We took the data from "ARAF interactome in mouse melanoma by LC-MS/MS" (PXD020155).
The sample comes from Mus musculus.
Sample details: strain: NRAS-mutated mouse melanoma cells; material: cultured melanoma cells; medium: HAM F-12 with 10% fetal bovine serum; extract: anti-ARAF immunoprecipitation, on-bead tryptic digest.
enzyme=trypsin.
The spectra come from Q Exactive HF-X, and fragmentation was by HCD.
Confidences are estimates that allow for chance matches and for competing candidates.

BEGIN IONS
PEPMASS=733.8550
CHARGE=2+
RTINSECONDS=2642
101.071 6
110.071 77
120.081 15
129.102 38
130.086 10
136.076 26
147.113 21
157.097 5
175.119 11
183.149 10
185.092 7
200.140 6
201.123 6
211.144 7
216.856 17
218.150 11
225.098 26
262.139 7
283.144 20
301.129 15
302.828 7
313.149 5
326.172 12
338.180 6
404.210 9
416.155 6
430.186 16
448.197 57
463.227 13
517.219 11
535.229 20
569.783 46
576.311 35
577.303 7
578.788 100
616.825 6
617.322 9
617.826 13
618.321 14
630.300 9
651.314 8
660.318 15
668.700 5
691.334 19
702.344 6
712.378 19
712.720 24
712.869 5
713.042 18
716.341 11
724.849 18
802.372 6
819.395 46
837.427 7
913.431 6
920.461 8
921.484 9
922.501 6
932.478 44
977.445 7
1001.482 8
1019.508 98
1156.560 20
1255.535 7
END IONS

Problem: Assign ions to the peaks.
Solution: 175.119 y1+, 463.227 y5+, 576.311 y6+, 691.334 y7+, 819.395 y8+, 932.478 y9+, 1019.508 y10+, 1156.560 y11+, 578.788 y11++, 660.318 y12++, 448.197 b3+, 535.229 b4+, 802.372 y8-NH3+, 569.783 y11-H2O++, 651.314 y12-H2O++, 430.186 b3-H2O+, 517.219 b4-H2O+, 630.300 b5-H2O+, 283.144 a2+, 724.849 parent-H2O++, 201.123 internal SI, 225.098 internal HS, 301.129 internal YH, 338.180 internal HSI, 101.071 imm Q, 110.071 imm H, 120.081 imm F, 136.076 imm Y

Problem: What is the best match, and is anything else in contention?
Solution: FYHSIQDLSGGSR
Confidence: very strong

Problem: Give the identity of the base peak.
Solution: What appears at m/z 578.788 is y11++, namely the last 11 residues (HSIQDLSGGSR), charge 2+.